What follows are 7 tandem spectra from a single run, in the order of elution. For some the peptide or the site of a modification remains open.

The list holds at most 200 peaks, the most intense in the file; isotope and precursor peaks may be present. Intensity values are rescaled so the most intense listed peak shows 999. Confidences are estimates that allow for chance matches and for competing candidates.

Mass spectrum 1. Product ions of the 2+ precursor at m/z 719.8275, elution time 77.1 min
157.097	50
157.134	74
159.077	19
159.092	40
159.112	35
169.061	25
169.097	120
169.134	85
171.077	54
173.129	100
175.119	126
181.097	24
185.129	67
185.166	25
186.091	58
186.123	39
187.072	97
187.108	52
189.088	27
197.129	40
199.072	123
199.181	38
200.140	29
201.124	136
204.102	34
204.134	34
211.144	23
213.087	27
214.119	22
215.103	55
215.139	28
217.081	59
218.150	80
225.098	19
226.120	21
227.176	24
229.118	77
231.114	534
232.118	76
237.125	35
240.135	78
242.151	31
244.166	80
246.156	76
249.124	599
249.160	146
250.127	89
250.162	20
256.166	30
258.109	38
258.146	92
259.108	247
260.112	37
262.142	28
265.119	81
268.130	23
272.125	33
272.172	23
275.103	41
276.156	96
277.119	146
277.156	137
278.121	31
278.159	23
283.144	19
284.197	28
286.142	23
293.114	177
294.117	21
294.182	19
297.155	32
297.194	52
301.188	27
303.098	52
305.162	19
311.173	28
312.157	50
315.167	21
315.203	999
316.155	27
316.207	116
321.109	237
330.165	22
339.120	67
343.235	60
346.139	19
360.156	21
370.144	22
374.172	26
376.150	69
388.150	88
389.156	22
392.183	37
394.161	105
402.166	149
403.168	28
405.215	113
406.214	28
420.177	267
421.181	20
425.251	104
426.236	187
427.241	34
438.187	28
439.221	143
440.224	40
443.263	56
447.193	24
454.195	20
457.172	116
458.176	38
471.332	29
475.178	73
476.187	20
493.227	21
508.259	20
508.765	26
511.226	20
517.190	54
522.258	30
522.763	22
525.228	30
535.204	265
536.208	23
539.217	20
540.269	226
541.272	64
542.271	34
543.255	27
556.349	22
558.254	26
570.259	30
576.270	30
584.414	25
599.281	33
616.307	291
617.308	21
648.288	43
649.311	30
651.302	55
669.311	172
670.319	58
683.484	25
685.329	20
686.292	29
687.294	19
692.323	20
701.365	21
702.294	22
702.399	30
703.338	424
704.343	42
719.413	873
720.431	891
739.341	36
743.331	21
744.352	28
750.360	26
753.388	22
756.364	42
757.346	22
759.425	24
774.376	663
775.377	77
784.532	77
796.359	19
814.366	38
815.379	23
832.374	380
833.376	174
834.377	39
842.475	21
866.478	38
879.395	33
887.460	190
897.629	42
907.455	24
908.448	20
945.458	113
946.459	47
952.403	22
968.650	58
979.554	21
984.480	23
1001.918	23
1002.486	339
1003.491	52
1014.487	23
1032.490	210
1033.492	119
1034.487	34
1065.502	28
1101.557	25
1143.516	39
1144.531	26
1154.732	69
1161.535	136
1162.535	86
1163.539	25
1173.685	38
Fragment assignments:
ion	m/z
y2 +EK	276.156
y3 +Y	439.221
y4 +T	540.269
y5 +E	669.311
y6 +Y	832.374
y7 +L	945.458
y8 +S	1032.490
y9 +E	1161.535
b2 +EF	277.119
y2-H2O	258.146
y4-H2O	522.258
y5-H2O	651.302
y6-H2O	814.366
y8-H2O	1014.487
y9-H2O	1143.516
b2-H2O	259.108
b3-H2O	388.150
a2	249.124
internal ESL-H2O	312.157
internal ESL	330.165
internal YET-H2O	376.150
internal YET	394.161
internal ESLY	493.227
a2+i	250.127
b2-H2O+i	260.112
b2+i	278.121
b3-H2O+i	389.156
y3+i	440.224
y4+i	541.272
y4+2i	542.271
y5+i	670.319
y6+i	833.376
y6+2i	834.377
y7+i	946.459
y8+i	1033.492
y8+2i	1034.487
y9+i	1162.535
y9+2i	1163.539
Peptide: EFESLYETYEK as its M+1 isotope
Certainty: firm, 99%
Runners-up: none
PTMs: none; Protein: Ribonucleoside-diphosphate reductase (101741714, A0A8R2ALM6); Location: 373-383; Order not fixed by the main ion series: E1-F2, E10-K11

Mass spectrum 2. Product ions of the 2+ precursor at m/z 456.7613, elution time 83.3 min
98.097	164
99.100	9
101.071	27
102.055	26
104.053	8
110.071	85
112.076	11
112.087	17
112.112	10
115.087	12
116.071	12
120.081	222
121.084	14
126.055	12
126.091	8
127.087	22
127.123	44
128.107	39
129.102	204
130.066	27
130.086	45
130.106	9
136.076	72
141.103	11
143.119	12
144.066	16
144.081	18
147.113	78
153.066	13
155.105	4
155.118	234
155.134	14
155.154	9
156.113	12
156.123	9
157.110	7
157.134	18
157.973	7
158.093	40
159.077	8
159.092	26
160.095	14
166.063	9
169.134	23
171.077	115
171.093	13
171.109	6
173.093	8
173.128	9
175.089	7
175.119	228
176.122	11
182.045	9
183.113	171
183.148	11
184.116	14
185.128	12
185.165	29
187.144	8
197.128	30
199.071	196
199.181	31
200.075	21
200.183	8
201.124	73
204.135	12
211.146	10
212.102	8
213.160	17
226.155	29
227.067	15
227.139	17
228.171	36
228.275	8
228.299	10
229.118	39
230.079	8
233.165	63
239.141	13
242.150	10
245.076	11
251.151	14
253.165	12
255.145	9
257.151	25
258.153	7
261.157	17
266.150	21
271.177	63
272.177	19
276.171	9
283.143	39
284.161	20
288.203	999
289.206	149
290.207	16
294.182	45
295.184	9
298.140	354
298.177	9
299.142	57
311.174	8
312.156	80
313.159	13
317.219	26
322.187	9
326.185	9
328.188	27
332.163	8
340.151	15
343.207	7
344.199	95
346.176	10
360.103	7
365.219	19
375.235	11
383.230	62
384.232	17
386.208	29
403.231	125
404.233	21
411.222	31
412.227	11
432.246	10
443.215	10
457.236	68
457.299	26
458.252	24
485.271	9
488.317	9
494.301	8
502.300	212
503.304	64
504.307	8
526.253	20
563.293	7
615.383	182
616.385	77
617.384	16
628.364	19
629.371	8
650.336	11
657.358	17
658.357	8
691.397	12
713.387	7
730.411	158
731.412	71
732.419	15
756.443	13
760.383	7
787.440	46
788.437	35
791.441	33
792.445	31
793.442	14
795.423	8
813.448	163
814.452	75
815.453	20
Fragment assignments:
ion	m/z
y1 +R	175.119
y2 +I	288.203
y3 +D	403.231
y4 +V	502.300
y5 +I	615.383
y6 +D	730.411
y7 +G	787.440
b1 +[Delta:H(2)C(2)]-V	126.091
b2 +G	183.113
b3 +D	298.140
b4 +I	411.222
y1-H2O	157.110
y1-NH3	158.093
y2-NH3	271.177
y3-NH3	386.208
y4-NH3	485.271
y6-NH3	713.387
a1	98.097
a2	155.118
a4	383.230
internal IV-CO	185.165
internal DI-CO	201.124
internal IV	213.160
internal DI	229.118
internal DIV	328.188
internal DIVD	443.215
imm R-NH3	112.087
a1+i	99.100
y1+i	176.122
b2+i	184.116
y2-NH3+i	272.177
y2+i	289.206
y2+2i	290.207
b3+i	299.142
a4+i	384.232
y3+i	404.233
b4+i	412.227
y4+i	503.304
y4+2i	504.307
y5+i	616.385
y5+2i	617.384
y6+i	731.412
y6+2i	732.419
y7+i	788.437
Peptide: [Delta:H(2)C(2)]-VGDIVDIR
Certainty: good, 85%
Runners-up: anything else [speculative, 15%]
PTMs: an acetaldehyde adduct on the N-terminus; Protein: Large ribosomal subunit protein eL21 (RpL21, Q5UAR8); Location: 36-43; Order not fixed by the main ion series: none

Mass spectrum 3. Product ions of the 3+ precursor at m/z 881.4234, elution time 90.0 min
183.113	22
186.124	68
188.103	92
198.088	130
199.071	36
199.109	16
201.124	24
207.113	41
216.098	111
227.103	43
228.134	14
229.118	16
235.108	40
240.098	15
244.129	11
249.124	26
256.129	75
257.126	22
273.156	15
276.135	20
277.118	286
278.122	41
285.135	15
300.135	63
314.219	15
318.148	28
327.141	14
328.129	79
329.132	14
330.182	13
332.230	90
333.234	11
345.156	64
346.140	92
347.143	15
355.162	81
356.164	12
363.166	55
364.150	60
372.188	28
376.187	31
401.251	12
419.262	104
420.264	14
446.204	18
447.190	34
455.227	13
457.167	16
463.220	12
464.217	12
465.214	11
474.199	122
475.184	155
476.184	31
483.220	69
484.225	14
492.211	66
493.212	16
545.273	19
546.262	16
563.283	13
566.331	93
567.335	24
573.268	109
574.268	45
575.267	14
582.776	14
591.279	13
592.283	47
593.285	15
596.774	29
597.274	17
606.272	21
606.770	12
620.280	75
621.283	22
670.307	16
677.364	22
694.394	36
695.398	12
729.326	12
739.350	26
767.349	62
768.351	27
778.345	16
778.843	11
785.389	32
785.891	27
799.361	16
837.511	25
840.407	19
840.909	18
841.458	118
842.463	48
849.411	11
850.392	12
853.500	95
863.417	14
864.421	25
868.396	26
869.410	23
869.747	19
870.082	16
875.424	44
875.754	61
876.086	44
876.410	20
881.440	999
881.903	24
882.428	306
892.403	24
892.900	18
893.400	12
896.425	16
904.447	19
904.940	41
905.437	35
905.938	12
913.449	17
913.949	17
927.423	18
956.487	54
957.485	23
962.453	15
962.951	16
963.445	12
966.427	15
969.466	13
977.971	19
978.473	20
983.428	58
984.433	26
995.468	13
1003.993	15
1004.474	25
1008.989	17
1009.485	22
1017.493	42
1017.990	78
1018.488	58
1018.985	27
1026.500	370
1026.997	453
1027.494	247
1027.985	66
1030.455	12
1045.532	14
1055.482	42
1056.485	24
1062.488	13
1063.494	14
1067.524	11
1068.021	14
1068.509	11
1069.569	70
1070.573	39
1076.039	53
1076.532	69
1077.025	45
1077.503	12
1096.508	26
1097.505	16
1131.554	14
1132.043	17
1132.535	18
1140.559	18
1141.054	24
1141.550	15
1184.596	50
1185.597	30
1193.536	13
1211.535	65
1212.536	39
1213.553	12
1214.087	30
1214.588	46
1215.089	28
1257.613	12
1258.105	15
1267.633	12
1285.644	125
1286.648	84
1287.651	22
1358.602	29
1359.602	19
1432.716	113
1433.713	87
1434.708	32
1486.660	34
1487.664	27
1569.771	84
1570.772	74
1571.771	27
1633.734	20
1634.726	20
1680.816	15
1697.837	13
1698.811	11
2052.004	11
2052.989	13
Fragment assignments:
ion	m/z
y2 +K[Carbamidomethyl]K	332.230
y3 +S	419.262
y4 +F	566.331
y5 +Q	694.394
y6 +F	841.458
y7 +D	956.487
y8 +L	1069.569
y9 +D	1184.596
y10 +T	1285.644
y11 +F	1432.716
y12 +H	1569.771
y12^2	785.389
y13 +Q	1697.837
y13^2	849.411
y14^2 +Q	913.449
y15^2 +E	977.971
y16^2 +P	1026.500
y17^2 +V	1076.039
y18^2 +E	1140.559
y19^2 +F	1214.087
y20^2 +S	1257.613
b2 +QS	216.098
b3 +F	363.166
b4 +E	492.211
b5 +V	591.279
y2-H2O	314.219
y3-H2O	401.251
y5-NH3	677.364
y10-H2O	1267.633
y13-NH3	1680.816
y13-H2O^2	840.407
y14-H2O^2	904.447
y14-NH3^2	904.940
y15-NH3^2	969.466
y16-H2O^2	1017.493
y16-NH3^2	1017.990
y17-NH3^2	1067.524
y18-H2O^2	1131.554
b2-H2O	198.088
b2-NH3	199.071
b3-H2O	345.156
b3-NH3	346.140
b4-H2O	474.199
b4-NH3	475.184
b5-H2O	573.268
b7-H2O	799.361
b8-H2O	927.423
b9-H2O	1055.482
b10-H2O^2	596.774
b11-H2O^2	670.307
b13-H2O^2	778.345
b15-H2O^2	892.403
b16-NH3^2	966.427
b17-NH3^2	1030.455
a2	188.103
a4	464.217
a5	563.283
precursor-H2O^3	875.424
internal PE-CO	199.109
internal EV-CO	201.124
internal SF-CO	207.113
internal PE	227.103
internal EV	229.118
internal SF	235.108
internal FT	249.124
internal QQ	257.126
internal SK[Carbamidomethyl]	273.156
internal FQ	276.135
internal FE	277.118
internal HF	285.135
internal PEQ	355.162
internal SFE	364.150
internal FEV	376.187
internal SFEV	463.220
internal PEQQ	483.220
internal PEQQH	620.280
internal PEQQHF	767.349
internal FE+i	278.122
y2+i	333.234
b3-NH3+i	347.143
internal PEQ+i	356.164
y3+i	420.264
b4-NH3+i	476.184
internal PEQQ+i	484.225
b4+i	493.212
y4+i	567.335
b5-H2O+i	574.268
b5-H2O+2i	575.267
b10-H2O^2+i	597.274
internal PEQQH+i	621.283
y5+i	695.398
internal PEQQHF+i	768.351
b13-H2O^2+i	778.843
y12^2+i	785.891
y13-H2O^2+i	840.909
y6+i	842.463
precursor-H2O^3+i	875.754
precursor-H2O^3+2i	876.086
b15-H2O^2+i	892.900
b15-H2O^2+2i	893.400
y14-NH3^2+i	905.437
y14-NH3^2+2i	905.938
y14^2+i	913.949
y7+i	957.485
y15^2+i	978.473
y16-NH3^2+i	1018.488
y16-NH3^2+2i	1018.985
y16^2+i	1026.997
y16^2+2i	1027.494
b9-H2O+i	1056.485
y17-NH3^2+i	1068.021
y8+i	1070.573
y17^2+i	1076.532
y17^2+2i	1077.025
y18^2+i	1141.054
y18^2+2i	1141.550
y9+i	1185.597
y19^2+i	1214.588
y19^2+2i	1215.089
y20^2+i	1258.105
y10+i	1286.648
y10+2i	1287.651
y11+i	1433.713
y11+2i	1434.708
y12+i	1570.772
y12+2i	1571.771
Peptide: QSFEVPEQQHFTDLDFQFSK[Carbamidomethyl]K
Certainty: tentative, 40%
Runners-up: QSFEVPEQQHFTDLDFQFSKK[Carbamidomethyl] [speculative, 35%]; anything else [speculative, 25%]
Too few site-determining ions to place the modification firmly.

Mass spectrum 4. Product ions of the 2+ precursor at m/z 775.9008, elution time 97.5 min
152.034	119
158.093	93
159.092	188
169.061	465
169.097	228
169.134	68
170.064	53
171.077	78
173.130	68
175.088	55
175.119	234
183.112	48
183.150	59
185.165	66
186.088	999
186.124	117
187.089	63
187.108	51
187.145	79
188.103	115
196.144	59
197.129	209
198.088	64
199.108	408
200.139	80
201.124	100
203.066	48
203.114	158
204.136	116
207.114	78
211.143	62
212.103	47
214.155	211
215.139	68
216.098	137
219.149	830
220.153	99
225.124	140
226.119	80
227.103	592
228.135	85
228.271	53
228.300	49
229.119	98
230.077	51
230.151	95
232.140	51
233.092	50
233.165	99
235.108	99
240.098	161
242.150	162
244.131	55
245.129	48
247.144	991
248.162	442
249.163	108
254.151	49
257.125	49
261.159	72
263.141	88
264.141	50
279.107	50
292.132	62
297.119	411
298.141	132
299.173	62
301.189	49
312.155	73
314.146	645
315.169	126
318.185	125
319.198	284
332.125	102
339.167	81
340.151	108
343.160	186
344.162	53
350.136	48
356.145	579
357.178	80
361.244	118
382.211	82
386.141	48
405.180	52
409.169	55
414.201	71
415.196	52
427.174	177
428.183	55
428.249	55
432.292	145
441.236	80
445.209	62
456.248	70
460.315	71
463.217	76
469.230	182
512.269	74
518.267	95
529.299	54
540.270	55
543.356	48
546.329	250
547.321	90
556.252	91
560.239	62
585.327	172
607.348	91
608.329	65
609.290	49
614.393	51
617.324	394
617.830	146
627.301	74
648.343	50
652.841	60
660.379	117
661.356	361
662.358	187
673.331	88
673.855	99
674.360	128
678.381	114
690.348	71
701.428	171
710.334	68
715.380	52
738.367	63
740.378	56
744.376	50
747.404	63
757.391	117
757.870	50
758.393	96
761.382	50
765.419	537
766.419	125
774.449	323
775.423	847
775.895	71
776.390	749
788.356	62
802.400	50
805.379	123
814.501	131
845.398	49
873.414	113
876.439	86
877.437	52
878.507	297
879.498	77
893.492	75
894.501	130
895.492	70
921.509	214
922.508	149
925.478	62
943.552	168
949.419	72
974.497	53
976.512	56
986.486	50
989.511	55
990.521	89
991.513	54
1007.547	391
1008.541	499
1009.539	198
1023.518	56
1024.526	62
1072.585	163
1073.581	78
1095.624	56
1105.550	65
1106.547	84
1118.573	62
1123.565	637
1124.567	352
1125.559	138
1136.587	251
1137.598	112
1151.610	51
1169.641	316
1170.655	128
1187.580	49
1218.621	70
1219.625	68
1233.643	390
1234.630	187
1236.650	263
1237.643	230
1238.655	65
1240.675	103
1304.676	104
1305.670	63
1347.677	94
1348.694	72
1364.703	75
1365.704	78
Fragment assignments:
ion	m/z
y2 +TK	248.162
y3 +A	319.198
y5 +NL	546.329
y6 +D	661.356
y8 +FI	921.509
y9 +S	1008.541
y10 +D	1123.565
y11 +L	1236.650
y12 +Q	1364.703
b2 +GQ	186.088
b3 +Q	314.146
y2-H2O	230.151
y3-H2O	301.189
y5-NH3	529.299
y9-H2O	990.521
y10-H2O	1105.550
y10-NH3	1106.547
y12-NH3	1347.677
y12-H2O^2	673.855
y13-NH3^2	738.367
b2-NH3	169.061
b3-NH3	297.119
a2	158.093
internal NLA	299.173
internal DSF-H2O	332.125
internal IDN	343.160
internal DSF	350.136
internal QLD	357.178
internal DNLA	414.201
internal IDNL	456.248
internal LDSF	463.217
b2-NH3+i	170.064
b2+i	187.089
y2+i	249.163
internal IDN+i	344.162
y6+i	662.358
y12-H2O^2+i	674.360
y8+i	922.508
y9+i	1009.539
y10+i	1124.567
y11+i	1237.643
y11+2i	1238.655
y12+i	1365.704
Peptide: GQQLDSFIDNLATK as its M+1 isotope
Certainty: firm, 99%
Runners-up: none
PTMs: none; Protein: DnaJ-10 (100302622, H6VTQ0); Location: 228-241; Order not fixed by the main ion series: G1-Q2, F7-I8, N10-L11, T13-K14

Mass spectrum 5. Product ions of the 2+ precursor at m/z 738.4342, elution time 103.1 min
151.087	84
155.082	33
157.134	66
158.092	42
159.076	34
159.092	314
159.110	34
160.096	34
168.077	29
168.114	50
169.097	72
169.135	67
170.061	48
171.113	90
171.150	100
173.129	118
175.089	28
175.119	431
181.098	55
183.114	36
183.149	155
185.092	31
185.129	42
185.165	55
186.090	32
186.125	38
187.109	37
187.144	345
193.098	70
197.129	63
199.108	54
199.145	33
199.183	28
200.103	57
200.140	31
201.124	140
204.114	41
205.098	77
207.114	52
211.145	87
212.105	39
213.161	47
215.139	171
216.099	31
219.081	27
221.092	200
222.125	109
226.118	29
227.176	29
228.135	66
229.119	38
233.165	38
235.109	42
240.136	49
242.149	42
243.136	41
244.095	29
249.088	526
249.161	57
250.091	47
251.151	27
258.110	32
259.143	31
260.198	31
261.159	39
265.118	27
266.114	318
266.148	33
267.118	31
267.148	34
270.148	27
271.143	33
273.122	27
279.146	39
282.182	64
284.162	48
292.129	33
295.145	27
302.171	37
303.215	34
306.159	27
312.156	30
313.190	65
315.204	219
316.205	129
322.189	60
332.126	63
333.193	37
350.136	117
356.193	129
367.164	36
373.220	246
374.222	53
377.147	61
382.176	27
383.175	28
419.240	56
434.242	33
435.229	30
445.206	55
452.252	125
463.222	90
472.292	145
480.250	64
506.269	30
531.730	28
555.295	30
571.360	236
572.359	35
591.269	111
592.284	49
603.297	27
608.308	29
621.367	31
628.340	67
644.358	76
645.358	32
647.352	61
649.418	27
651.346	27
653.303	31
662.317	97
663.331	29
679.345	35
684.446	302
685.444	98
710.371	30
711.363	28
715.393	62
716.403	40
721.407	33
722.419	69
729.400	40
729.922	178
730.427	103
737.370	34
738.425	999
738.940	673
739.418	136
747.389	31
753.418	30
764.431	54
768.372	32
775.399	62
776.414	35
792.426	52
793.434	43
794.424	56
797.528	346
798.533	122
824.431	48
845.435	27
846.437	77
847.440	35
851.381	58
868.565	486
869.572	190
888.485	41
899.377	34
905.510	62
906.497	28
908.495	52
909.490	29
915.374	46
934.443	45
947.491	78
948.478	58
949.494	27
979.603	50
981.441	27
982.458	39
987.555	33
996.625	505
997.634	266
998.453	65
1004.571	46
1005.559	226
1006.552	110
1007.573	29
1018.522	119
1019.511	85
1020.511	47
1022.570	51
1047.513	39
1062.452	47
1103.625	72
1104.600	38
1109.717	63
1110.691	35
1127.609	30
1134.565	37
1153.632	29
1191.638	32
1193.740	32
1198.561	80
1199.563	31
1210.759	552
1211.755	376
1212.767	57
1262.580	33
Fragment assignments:
ion	m/z
y1 +R	175.119
y3 +PT	373.220
y4 +V	472.292
y5 +V	571.360
y6 +I	684.446
y7 +L	797.528
y8 +A	868.565
y9 +Q	996.625
y10 +I	1109.717
y11 +T	1210.759
b2 +KD[Cation:Na]	266.114
b3 +T	367.164
b4 +I	480.250
b5 +Q	608.308
b6 +A	679.345
b7 +L	792.426
b8 +I	905.510
b9 +V	1004.571
y1-NH3	158.092
y2-NH3	259.143
y3-NH3	356.193
y9-NH3	979.603
y11-NH3	1193.740
b2-NH3	249.088
b3-NH3	350.136
b4-NH3	463.222
b5-NH3	591.269
b6-NH3	662.317
b7-NH3	775.399
b8-NH3	888.485
b9-NH3	987.555
a4	452.252
a6	651.346
a7	764.431
precursor-NH3^2	729.922
internal AL-CO	157.134
internal VP-CO	169.135
internal PT-CO	171.113
internal VV-CO	171.150
internal PT-H2O	181.098
internal AL	185.129
internal IV-CO	185.165
internal TI-CO	187.144
internal VP	197.129
internal PT	199.108
internal VV	199.145
internal LI-CO	199.183
internal QA	200.103
internal IV	213.161
internal TI	215.139
internal LI	227.176
internal IQ	242.149
internal IQA	313.190
b2-NH3+i	250.091
b2+i	267.118
y3+i	374.222
y5+i	572.359
y6+i	685.444
precursor-NH3^2+i	730.427
b7+i	793.434
y7+i	798.533
y8+i	869.572
y9+i	997.634
y11+i	1211.755
y11+2i	1212.767
Peptide: KDTIQALIVVPTR, carrying a sodium ion in place of a proton (+21.982 Da) at an undetermined site
Certainty: good, 90%
Runners-up: none
Protein: RNA helicase (A0A8R2LZM7); Location: 123-135

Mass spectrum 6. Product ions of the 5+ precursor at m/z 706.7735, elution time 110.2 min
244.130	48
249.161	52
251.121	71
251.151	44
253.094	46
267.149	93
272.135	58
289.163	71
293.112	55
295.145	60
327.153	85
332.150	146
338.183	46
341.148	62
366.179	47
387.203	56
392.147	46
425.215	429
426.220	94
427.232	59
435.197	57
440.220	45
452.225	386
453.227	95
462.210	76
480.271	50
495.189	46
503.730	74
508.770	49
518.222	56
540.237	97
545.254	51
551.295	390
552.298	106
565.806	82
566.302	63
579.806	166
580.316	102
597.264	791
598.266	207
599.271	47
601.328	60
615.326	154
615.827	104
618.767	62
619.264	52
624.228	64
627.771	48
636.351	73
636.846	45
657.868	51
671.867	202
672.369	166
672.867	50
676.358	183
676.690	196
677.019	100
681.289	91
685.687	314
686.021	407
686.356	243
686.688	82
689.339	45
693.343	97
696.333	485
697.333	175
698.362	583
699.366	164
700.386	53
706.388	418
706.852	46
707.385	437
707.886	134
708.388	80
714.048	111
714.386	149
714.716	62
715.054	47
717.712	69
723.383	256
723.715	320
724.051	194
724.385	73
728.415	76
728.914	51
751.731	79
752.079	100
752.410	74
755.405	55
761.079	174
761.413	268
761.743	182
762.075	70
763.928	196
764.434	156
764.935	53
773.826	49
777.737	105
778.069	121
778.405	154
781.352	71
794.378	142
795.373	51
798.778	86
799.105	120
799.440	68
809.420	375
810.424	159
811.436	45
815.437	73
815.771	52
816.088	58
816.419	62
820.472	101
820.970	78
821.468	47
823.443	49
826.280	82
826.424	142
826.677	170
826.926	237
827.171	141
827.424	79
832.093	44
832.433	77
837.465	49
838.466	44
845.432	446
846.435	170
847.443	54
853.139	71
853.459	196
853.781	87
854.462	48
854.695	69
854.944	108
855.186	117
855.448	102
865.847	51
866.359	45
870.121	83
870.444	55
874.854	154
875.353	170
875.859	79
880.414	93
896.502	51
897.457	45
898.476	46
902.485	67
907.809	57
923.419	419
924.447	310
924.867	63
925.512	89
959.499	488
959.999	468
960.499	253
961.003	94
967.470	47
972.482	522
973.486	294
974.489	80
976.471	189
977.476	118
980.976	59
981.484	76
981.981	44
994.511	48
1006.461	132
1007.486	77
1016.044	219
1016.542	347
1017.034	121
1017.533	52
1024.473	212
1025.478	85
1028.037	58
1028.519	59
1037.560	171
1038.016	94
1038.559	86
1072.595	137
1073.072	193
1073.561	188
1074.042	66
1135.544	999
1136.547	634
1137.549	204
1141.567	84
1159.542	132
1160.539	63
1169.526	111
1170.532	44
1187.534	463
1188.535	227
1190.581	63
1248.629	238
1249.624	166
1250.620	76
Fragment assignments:
ion	m/z
y2 +YR	338.183
y3 +S	425.215
y4 +D	540.237
y5 +G	597.264
y6 +V	696.333
y7 +L	809.420
y8 +Y	972.482
y9 +Y	1135.544
y10 +I	1248.629
y11^2 +H	693.343
y16^2	980.976
y19^2 +HAL	1141.567
b13^2	728.415
b15^2 +LA	820.472
b19^2	1072.595
b20^3 +H	761.079
b21^3 +I	798.778
b22^3 +Y	853.139
y14-NH3^2	880.414
y17-H2O^2	1028.519
internal DHI	366.179
internal TER	387.203
internal FED	392.147
internal IYY	440.220
y3+i	426.220
y5+i	598.266
y5+2i	599.271
y6+i	697.333
b13^2+i	728.914
b20^3+i	761.413
b20^3+2i	761.743
b20^3+3i	762.075
b21^3+i	799.105
b21^3+2i	799.440
y7+i	810.424
b15^2+i	820.970
b15^2+2i	821.468
y8+i	973.486
y8+2i	974.489
y16^2+i	981.484
y16^2+2i	981.981
y9+i	1136.547
y9+2i	1137.549
y10+i	1249.624
y10+2i	1250.620
Peptide: ILTERPQLQAPHALALFEDHIYYLVGDSYR as its M+1 isotope
Certainty: good, 90%
Runners-up: none
PTMs: none; Order not fixed by the main ion series: I1-P11, H12-A13, L16-D19, Y29-R30

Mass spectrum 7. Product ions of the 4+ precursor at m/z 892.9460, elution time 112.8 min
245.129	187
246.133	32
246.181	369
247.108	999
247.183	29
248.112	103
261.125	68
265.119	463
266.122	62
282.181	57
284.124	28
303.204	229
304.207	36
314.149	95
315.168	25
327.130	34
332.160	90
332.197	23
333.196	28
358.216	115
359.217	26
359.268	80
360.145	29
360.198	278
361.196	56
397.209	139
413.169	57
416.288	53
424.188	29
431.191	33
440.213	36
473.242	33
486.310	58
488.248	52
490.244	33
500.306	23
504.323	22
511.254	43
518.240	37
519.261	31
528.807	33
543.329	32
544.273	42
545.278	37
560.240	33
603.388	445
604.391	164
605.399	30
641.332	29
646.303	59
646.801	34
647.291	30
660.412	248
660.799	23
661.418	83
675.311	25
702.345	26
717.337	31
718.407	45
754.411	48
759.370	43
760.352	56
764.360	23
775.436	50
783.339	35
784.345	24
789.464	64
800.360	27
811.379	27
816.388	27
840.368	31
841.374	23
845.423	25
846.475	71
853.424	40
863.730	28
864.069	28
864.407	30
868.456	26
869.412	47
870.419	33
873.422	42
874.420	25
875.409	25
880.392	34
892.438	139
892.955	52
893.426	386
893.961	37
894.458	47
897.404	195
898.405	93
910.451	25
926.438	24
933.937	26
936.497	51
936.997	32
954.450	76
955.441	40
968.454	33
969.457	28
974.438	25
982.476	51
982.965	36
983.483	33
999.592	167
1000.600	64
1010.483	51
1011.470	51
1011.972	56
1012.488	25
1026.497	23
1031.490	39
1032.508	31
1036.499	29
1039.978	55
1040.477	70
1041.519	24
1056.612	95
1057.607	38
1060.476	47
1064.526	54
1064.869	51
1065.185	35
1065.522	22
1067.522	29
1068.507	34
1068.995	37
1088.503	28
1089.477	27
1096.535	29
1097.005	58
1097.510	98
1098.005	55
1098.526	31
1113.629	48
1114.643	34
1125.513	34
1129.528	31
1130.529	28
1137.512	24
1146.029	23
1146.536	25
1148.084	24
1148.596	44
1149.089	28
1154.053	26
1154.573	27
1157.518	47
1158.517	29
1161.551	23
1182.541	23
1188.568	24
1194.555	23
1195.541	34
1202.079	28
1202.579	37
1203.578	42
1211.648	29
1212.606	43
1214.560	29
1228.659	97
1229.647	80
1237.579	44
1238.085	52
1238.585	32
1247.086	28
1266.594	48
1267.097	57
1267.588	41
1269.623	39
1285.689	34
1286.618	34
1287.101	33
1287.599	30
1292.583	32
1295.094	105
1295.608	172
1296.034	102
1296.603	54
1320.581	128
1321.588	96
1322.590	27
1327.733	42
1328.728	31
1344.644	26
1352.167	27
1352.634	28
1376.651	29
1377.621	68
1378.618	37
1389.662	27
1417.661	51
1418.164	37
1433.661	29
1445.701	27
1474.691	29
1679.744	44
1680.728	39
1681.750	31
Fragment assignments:
ion	m/z
y2 +KV	246.181
y3 +I	359.268
y5 +PF	603.388
y6 +D	718.407
y7 +A	789.464
y9 +PI	999.592
y9^2	500.306
y10 +N	1113.629
y11 +D	1228.659
y12 +V	1327.733
y16^2	936.497
y19^2 +PYY	1148.084
y26^3	1064.526
b2 +YT	265.119
y11-NH3	1211.648
b2-H2O	247.108
b3-H2O	360.198
b5-H2O	544.273
b13-H2O	1679.744
b23-NH3^2	1417.661
b24-H2O^2	1474.691
internal PF	245.129
internal PY	261.125
internal PIA	282.181
internal ADP	284.124
internal PSF-H2O	314.149
internal DNP	327.130
internal PSF	332.160
internal PFI	358.216
internal PIAD	397.209
internal PYY	424.188
internal ADPF	431.191
internal DNPI	440.213
internal DPFI	473.242
internal PFIK	486.310
internal PSFW	518.240
internal PIADPF	641.332
internal PSFWQ	646.303
internal PFDK[Carbamidomethyl]VD	759.370
internal PYYPFD	783.339
internal PF+i	246.133
y2+i	247.183
b2-H2O+i	248.112
b2+i	266.122
internal PFI+i	359.217
y5+i	604.391
y5+2i	605.399
internal PYYPFD+i	784.345
y16^2+i	936.997
y9+i	1000.600
y26^3+i	1064.869
y19^2+i	1148.596
y19^2+2i	1149.089
y12+i	1328.728
b23-NH3^2+i	1418.164
Peptide: YTLPSFWQNHPYYPFDK[Carbamidomethyl]VDNPIADPFIKV
Certainty: speculative, 30%
Runners-up: YTLPSFWQNHPYYPFDKVDNPIADPFIK[Carbamidomethyl]V [speculative, 5%]; anything else [fair, 65%]
Too few site-determining ions to place the modification firmly.

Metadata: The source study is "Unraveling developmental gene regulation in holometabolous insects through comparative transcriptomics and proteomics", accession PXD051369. Sample source (organism): Bombyx mori. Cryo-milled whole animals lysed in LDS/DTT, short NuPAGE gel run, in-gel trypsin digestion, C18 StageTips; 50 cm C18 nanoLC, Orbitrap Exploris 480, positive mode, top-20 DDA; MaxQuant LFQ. Conditions of this sample: material: whole animal; time: egg, freshly laid (white); stage: egg. Proteolysis: trypsin. Instrument used: Orbitrap Exploris 480. Fragmentation used: HCD.